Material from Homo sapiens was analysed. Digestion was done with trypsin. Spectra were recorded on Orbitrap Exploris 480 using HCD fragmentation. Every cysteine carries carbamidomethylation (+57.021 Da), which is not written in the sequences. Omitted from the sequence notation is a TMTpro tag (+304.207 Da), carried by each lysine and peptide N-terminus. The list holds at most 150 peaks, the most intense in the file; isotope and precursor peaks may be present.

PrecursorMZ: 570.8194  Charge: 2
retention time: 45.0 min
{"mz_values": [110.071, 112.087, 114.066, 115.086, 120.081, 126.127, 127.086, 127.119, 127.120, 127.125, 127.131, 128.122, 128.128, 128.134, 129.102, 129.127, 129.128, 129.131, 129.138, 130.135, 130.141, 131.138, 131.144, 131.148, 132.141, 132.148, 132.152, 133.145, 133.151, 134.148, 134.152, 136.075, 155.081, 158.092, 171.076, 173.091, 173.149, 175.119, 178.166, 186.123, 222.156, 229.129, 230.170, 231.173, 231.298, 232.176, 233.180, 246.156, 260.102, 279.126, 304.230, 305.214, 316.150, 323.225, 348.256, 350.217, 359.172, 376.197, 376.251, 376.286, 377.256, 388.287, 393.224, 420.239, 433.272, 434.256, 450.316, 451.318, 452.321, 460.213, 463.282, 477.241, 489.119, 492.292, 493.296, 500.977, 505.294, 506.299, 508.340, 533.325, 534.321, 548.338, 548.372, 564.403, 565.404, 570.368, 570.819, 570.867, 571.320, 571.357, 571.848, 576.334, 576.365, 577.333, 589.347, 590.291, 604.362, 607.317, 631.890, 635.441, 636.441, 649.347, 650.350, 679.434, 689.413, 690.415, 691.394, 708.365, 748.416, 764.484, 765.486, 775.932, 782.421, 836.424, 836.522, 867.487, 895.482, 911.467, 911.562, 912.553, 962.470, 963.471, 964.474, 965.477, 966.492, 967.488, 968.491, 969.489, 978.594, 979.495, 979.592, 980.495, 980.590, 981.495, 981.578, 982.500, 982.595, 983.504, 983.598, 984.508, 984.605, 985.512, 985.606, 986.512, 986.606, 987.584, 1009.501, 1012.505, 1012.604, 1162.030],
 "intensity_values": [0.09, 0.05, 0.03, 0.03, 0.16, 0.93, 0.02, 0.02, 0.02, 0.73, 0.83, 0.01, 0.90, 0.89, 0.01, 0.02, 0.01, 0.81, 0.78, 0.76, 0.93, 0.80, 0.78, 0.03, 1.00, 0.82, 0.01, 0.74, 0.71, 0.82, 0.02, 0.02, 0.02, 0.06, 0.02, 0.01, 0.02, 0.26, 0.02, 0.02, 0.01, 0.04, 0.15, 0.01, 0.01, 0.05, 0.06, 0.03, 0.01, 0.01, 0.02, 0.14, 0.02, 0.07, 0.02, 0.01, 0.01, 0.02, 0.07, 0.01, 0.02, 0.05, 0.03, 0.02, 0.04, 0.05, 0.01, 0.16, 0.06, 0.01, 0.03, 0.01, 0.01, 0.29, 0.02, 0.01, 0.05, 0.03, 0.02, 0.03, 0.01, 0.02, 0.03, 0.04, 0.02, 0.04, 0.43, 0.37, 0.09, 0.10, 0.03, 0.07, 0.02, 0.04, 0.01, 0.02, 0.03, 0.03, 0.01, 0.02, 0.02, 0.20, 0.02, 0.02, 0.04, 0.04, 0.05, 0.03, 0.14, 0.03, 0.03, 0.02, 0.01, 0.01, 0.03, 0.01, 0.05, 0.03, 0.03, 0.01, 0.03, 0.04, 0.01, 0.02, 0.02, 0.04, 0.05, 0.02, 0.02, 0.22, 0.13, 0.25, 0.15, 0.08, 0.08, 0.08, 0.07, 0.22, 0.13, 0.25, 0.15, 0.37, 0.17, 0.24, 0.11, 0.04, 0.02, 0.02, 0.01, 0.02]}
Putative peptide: QTDVFAR (prob. 0.99)
Mods: only the fixed ones
Calculated mass: 1139.6260 Da
Mass error: -1.5 ppm
Cleavages seen: 6 of 6
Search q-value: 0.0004
From protein: Intermembrane lipid transfer protein VPS13C (VPS13C, Q709C8)
Organism: Homo sapiens
Measured neutral mass: 1139.624 Da
Residues whose order the peaks leave open: none
Ions assigned:
ion	m/z
y1	175.119
y2	246.156
y3	393.224
y4	492.292
y5	607.317
y6	708.365
b1	433.272
b2	534.321
b3	649.347
b4	748.416
b5	895.482
y1-17	158.092
y2-17	229.129
y3-17	376.197
y5-17	590.291
a5	867.487
precursor^2+	570.819
int(TDV)	316.150
Imm-R-17	112.087
Imm-F	120.081
cleaved tag	305.214
tag reporter	126.127
tag reporter	127.119
tag reporter	127.120
tag reporter	127.125
tag reporter	127.131
tag reporter	128.122
tag reporter	128.128
tag reporter	128.134
tag reporter	129.127
tag reporter	129.128
tag reporter	129.131
tag reporter	129.138
tag reporter	130.135
tag reporter	130.141
tag reporter	131.138
tag reporter	131.144
tag reporter	131.148
tag reporter	132.141
tag reporter	132.148
tag reporter	132.152
tag reporter	133.145
tag reporter	133.151
tag reporter	134.148
tag reporter	134.152
y4 13C	493.296
precursor^2+ 13C	571.320
b3 13C	650.350